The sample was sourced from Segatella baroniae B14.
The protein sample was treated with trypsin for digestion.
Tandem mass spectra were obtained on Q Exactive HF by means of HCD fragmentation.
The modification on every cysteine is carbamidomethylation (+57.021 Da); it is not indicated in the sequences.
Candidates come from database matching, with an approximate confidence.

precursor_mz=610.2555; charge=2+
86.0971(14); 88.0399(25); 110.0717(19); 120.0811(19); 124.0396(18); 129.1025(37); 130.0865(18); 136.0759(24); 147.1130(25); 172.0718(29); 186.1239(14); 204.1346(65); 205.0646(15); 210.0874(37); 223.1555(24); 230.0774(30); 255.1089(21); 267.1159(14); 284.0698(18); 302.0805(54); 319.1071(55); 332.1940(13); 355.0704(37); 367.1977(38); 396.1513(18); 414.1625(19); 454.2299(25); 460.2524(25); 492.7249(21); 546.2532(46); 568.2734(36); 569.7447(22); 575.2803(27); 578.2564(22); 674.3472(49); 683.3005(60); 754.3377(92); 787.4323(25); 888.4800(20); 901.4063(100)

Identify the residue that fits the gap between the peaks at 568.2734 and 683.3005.
Gap 115.0271: aspartate (D), residue mass 115.0269.

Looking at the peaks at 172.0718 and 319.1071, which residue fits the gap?
Peak-to-peak difference 147.0353; matches methionine (M) with oxidation, residue mass 147.0354.

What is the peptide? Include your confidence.
NGM[+15.9949]FADNSYGK
Conf.: 0.99

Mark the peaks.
{"88.0399": "imm. D", "120.0811": "imm. F", "129.1025": "y1-H2O", "130.0865": "y1-NH3", "136.0759": "imm. Y", "147.1130": "y1", "172.0718": "b2", "186.1239": "y2-H2O", "204.1346": "y2", "205.0646": "int GM[+15.9949]", "230.0774": "int DN", "255.1089": "b3-CH4SO", "302.0805": "b3-NH3", "319.1071": "b3", "367.1977": "y3", "454.2299": "y4", "568.2734": "y5", "578.2564": "p-CH4SO 2+", "683.3005": "y6", "754.3377": "y7", "901.4063": "y8"}

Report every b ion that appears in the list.
b2 and b3.

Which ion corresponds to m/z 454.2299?
The identity of the m/z 454.2299 peak is y4: the last 4 residues (SYGK), charge 1+.

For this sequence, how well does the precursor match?
The mass error is -0.9 ppm, as the calculated m/z is 610.2560.